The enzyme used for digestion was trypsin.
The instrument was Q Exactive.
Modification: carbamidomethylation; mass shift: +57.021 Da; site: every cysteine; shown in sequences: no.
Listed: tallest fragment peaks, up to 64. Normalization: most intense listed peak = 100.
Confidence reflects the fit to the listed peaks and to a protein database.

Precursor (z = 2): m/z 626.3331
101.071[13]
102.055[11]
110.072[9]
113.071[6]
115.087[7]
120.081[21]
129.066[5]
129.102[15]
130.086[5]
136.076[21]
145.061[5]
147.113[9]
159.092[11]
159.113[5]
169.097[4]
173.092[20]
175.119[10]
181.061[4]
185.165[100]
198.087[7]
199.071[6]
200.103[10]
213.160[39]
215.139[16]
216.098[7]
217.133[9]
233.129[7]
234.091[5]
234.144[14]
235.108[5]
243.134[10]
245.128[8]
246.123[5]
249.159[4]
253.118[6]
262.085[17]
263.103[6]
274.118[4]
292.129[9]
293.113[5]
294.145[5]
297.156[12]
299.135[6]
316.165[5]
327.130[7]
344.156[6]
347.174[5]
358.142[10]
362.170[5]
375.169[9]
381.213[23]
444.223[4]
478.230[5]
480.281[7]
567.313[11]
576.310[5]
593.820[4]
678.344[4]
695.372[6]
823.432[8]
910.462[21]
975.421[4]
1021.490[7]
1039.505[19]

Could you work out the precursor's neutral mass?
1250.652 Da, from (m/z − 1.00728) × 2.

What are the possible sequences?
VLESGAQSVFSK - 99%

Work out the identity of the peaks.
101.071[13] immonium Q
102.055[11] immonium E
110.072[9] ?
113.071[6] ?
115.087[7] ?
120.081[21] immonium F
129.066[5] internal GA
129.102[15] y1-H2O+
130.086[5] y1-NH3+
136.076[21] ?
145.061[5] internal SG
147.113[9] y1+
159.092[11] ?
159.113[5] ?
169.097[4] ?
173.092[20] ?
175.119[10] ?
181.061[4] ?
185.165[100] a2+
198.087[7] internal QS-H2O
199.071[6] ?
200.103[10] internal AQ
213.160[39] b2+
215.139[16] internal LE-CO
216.098[7] internal QS
217.133[9] ?
233.129[7] ?
234.091[5] ?
234.144[14] y2+
235.108[5] internal FS
243.134[10] internal LE
245.128[8] ?
246.123[5] ?
249.159[4] ?
253.118[6] ?
262.085[17] ?
263.103[6] ?
274.118[4] ?
292.129[9] ?
293.113[5] ?
294.145[5] ?
297.156[12] ?
299.135[6] ?
316.165[5] ?
327.130[7] ?
344.156[6] internal SGAQ
347.174[5] ?
358.142[10] ?
362.170[5] ?
375.169[9] ?
381.213[23] y3+
444.223[4] ?
478.230[5] ?
480.281[7] y4+
567.313[11] y5+
576.310[5] ?
593.820[4] ?
678.344[4] y6-NH3+
695.372[6] y6+
823.432[8] y8+
910.462[21] y9+
975.421[4] ?
1021.490[7] y10-H2O+
1039.505[19] y10+

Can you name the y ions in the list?
y1, y2, y3, y4, y5, y6, y8, y9 and y10.

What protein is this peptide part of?
Uncharacterized protein (Synpcc7942_0100, Q31S37), residues 105 to 116; number of other genes with the same peptide: 1.

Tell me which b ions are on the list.
b2.